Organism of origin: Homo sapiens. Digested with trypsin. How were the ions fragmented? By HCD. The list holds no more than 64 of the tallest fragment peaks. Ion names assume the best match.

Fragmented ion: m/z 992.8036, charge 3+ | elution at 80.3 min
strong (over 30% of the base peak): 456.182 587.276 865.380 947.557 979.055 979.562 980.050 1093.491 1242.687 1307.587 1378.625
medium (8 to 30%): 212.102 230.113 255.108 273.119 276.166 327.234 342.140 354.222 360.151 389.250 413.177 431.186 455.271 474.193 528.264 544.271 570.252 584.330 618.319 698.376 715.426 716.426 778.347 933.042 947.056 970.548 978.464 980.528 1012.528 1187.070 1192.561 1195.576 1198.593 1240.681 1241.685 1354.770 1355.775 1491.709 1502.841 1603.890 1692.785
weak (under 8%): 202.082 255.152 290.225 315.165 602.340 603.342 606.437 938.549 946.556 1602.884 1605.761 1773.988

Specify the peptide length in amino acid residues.
27 residues long.

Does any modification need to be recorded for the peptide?
Yes. Reportable: carbamylation on the N-terminus and carbamidomethylation on C22.

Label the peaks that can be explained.
- b5, 587.276
- y9, 1093.491
- y7, 865.380
- y12, 1378.625
- y11, 1307.587
- b4-18, 456.182
- b2-18, 255.108
- y22^2, 1195.576
- y8, 978.464
- y6, 778.347
- b4, 474.193
- y10, 1192.561
- y15, 1692.785
- internal PTSLE, 528.264
- y2, 276.166
- y3, 389.250
- b5-17, 570.252
- b2, 273.119
- y5, 618.319
- b3, 360.151
- y13, 1491.709
- b3-18, 342.140
- y22-17^2, 1187.070
- internal SNL, 315.165
- y14, 1605.761
- internal SN, 202.082

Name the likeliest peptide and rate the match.
[Carbamyl]-TQSNLPTSLEGLSNLADVDLSC[Carbamidomethyl]NDLTR
Est. probability: 0.99

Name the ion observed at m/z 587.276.
Peak at m/z 587.276, assigned b5: the first 5 residues (TQSNL), charge 1+.